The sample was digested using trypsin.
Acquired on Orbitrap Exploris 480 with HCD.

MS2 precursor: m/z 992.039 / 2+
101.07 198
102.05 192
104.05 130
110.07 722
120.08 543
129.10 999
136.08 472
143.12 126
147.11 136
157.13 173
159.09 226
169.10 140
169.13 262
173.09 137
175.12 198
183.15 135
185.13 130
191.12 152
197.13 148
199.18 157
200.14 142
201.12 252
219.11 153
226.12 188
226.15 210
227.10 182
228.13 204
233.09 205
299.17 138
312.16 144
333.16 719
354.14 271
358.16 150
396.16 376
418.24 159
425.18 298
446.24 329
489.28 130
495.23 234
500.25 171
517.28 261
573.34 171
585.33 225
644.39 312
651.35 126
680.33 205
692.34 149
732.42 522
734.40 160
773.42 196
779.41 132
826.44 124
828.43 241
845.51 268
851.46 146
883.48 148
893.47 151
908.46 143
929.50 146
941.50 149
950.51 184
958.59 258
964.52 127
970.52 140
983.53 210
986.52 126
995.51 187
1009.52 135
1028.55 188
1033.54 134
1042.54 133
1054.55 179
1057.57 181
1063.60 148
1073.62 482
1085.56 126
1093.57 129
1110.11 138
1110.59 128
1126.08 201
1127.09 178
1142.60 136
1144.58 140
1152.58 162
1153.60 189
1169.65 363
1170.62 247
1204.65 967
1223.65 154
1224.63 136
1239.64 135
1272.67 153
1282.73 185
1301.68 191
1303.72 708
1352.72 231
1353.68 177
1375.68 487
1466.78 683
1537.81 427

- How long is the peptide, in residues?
  Residues: 17.

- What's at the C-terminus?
  Arginine (R)

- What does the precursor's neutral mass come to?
  1982.063 Da [(m/z − 1.00728) × 2].

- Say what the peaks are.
  1204.65 y10 | 333.16 b3 | 1303.72 y11 | 1466.78 y12 | 120.08 immonium F | 732.42 y6 | 1073.62 y9 | 136.08 immonium Y | 1537.81 y13 | 446.24 b4 | 845.51 y7 | 517.28 b5 | 958.59 y8 | 983.53 parent-NH3²⁺ | 680.33 b6 | 175.12 y1 | 101.07 immonium Q | 500.25 b5-NH3 | 418.24 a4 | 219.11 b2 | 191.12 a2 | 299.17 int. NLA | 779.41 b7 | 489.28 a5 | 104.05 immonium M

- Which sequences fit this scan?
  AFNLAYVMDLIGMKQLR
How sure: 90%
Not ruled out: -

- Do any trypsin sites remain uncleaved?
  Yes, 1: after K14.